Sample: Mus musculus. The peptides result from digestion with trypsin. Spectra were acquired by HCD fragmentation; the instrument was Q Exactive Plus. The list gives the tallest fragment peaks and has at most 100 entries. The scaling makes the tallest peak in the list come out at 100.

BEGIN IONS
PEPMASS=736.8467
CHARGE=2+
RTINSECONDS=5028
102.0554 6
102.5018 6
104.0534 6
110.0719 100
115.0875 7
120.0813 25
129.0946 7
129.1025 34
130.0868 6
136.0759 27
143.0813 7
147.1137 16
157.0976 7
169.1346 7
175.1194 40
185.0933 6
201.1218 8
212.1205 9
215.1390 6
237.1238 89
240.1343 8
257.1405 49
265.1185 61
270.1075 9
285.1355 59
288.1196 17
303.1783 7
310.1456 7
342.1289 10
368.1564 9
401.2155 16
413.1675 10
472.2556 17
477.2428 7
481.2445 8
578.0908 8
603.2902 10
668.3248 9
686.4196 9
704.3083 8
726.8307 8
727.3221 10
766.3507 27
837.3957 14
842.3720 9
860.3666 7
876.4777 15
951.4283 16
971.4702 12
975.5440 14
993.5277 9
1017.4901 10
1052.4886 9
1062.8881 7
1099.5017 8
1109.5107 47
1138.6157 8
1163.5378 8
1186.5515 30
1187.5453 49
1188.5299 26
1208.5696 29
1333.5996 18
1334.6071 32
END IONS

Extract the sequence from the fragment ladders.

Taking the precursor at m/z 736.8467 with its charge of 2+, we get a neutral mass of 1471.679 Da.

y series, read from the C-terminus, starting from water plus a proton (19.018):
y1 175.1194: +156.1016 = R
y3 401.2155: +226.0961 = a gap consistent with E + P
y4 472.2556: +71.0401 = A
y5 603.2902: +131.0346 = M
y6 766.3507: +163.0605 = Y
y7 837.3957: +71.0450 = A
y8 951.4283: +114.0326 = N
y9 1052.4886: +101.0603 = T
y10 1109.5107: +57.0221 = G
y11 1208.5696: +99.0589 = V
How far from the last y ion to MH+? 264.12 = a gap consistent with T + Y

Combined: {264.12}VGTNAYMA{226.0961}R. These steps give only the mass of each gap.

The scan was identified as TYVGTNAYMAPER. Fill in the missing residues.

264.12 Da is TY, whose residues add up to 264.111.
226.0961 Da is PE, whose residues add up to 226.095.
Total: 1471.677 Da calculated, 1471.679 Da from the precursor.

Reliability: 0.99
Matched peaks: {"a2": 237.1238, "b2": 265.1185, "y10": 1109.5107, "y1": 175.1194, "y11": 1208.5696, "imm Y": 136.0759, "y6": 766.3507, "y4": 472.2556, "y8": 951.4283, "y3": 401.2155, "y7": 837.3957, "y5": 603.2902, "y9": 1052.4886, "imm E": 102.0554, "imm M": 104.0534}